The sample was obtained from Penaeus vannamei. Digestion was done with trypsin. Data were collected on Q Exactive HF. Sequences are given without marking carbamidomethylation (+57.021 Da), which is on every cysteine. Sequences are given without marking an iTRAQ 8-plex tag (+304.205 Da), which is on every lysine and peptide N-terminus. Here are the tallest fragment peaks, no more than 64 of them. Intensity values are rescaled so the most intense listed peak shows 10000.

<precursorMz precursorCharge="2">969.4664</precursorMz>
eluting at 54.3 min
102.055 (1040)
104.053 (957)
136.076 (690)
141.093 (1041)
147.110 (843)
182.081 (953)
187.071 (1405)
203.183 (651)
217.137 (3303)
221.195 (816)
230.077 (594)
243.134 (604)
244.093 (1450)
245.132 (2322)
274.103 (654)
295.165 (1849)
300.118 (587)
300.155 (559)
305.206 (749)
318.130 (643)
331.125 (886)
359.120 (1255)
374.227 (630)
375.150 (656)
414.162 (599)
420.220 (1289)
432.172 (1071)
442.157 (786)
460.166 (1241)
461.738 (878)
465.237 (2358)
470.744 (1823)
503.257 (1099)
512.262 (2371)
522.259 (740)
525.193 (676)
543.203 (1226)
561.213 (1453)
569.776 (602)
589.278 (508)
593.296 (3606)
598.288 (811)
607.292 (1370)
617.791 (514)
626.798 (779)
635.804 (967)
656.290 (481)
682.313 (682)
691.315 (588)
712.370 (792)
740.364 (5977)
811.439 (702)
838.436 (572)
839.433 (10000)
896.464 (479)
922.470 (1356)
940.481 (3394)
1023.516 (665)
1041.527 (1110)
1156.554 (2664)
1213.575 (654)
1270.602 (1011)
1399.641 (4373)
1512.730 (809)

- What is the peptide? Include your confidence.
  CGAFVTTDGGELMLY
Estimated confidence: 99%

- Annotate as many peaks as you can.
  {"182.081": "y1", "295.165": "y2", "465.237": "b1", "522.259": "b2", "593.296": "b3", "740.364": "b4", "839.433": "b5", "940.481": "b6", "1041.527": "b7", "1156.554": "b8", "1213.575": "b9", "1270.602": "b10", "1399.641": "b11", "1512.730": "b12", "922.470": "b6-H2O", "1023.516": "b7-H2O", "712.370": "a4", "811.439": "a5", "187.071": "int GE", "217.137": "int LM-CO", "230.077": "int DGG", "243.134": "int EL", "244.093": "int GGE", "245.132": "int LM", "274.103": "int TDG", "300.118": "int TTD-H2O", "300.155": "int GEL", "318.130": "int TTD", "331.125": "int TDGG", "359.120": "int DGGE", "375.150": "int TTDG", "102.055": "immonium E", "104.053": "immonium M", "136.076": "immonium Y"}

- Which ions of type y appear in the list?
  y1 and y2.